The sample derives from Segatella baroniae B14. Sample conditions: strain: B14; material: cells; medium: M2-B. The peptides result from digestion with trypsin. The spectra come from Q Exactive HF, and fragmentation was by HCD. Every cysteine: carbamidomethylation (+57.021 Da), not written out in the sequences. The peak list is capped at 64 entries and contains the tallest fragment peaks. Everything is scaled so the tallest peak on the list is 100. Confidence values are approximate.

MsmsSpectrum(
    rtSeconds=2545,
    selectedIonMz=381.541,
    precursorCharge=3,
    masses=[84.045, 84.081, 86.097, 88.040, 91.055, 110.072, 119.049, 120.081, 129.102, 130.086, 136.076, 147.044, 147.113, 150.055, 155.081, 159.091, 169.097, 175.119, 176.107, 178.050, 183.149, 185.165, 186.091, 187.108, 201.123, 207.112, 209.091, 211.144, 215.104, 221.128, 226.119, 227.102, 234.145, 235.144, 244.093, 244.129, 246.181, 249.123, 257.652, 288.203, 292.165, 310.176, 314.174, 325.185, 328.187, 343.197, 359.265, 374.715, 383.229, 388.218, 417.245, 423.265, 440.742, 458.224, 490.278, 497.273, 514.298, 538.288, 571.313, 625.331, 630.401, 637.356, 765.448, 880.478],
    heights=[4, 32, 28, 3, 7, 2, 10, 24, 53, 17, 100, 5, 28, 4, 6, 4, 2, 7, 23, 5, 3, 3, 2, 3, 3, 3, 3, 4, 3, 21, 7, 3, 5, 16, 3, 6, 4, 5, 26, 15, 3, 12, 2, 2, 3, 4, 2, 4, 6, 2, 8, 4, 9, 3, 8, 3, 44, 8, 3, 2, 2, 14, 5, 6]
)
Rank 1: YVDKVDIYK
Reliability: 99%
Could also be: none in contention
PTMs: none | Chemical formula: C54H83N11O16 | Calculated mass: 1141.6019 Da | Intensity explained: 57% | Backbone bonds with an ion: 8 of 8 | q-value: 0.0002 | From protein: Uncharacterized protein (PBR_2460, D8DVI2) | Location: 245-253 | Stretches of unproven order: none
Annotation: 84.08 immonium K-17, 86.10 immonium L/I, 88.04 immonium D, 129.10 y1-18, 130.09 y1-17, 136.08 immonium Y, 147.11 y1, 187.11 internal-VD-28, 215.10 internal-VD, 235.14 a2, 244.13 internal-DK, 292.17 y2-18, 310.18 y2, 328.19 internal-VDI, 343.20 internal-VDK, 374.72 y6-17^2+, 383.23 y6^2+, 423.27 y3, 440.74 y7^2+, 458.22 internal-DKVD, 490.28 y8^2+, 538.29 y4, 637.36 y5, 765.45 y6, 880.48 y7